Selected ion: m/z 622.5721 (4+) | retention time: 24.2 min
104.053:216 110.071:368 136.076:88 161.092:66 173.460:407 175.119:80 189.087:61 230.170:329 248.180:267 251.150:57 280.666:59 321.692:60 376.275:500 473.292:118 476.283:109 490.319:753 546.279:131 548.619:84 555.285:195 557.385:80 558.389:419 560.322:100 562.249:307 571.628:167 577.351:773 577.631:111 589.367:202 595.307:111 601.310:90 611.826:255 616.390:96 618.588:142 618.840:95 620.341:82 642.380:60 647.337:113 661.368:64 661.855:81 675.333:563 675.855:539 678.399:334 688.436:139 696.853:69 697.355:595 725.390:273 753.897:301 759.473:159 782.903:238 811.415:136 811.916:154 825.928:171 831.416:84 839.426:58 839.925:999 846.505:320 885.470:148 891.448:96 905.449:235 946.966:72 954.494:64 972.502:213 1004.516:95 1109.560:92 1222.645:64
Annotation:
376.28	y1+
490.32	y2+
577.35	y3+
678.40	y4+
562.25	b3+
675.33	b4+
885.47	b6+
972.50	b7+
1109.56	b8+
555.29	b8++
1222.65	b9+
611.83	b9++
675.86	b10++
725.39	b11++
782.90	b12++
811.42	b13++
839.93	b14++
905.45	b15++
473.29	y2-NH3+
560.32	y3-NH3+
280.67	y3-NH3++
661.37	y4-NH3+
954.49	b7-H2O+
546.28	b8-H2O++
831.42	b14-NH3++
946.97	b16-H2O++
647.34	a4+
161.09	internal TS-CO
189.09	internal TS
251.15	internal HL
104.05	Imm-M
110.07	Imm-H
230.17	cleaved tag
811.92	b13++ M+1
Candidate: (tmt)-DC(cam)GIPLSHLQVDGGMTSNK(tmt)
Confidence: near certain, 99%
Bonds covered: 15 of 18
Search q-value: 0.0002
Residues the ladder does not order: D1-G3, P5-L6

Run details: The specimen is from Homo sapiens. Conditions of this sample: material: sperm from semen; clinical group: normal. Enzyme used for proteolysis: trypsin. Instrument: Orbitrap Fusion; fragmentation: HCD.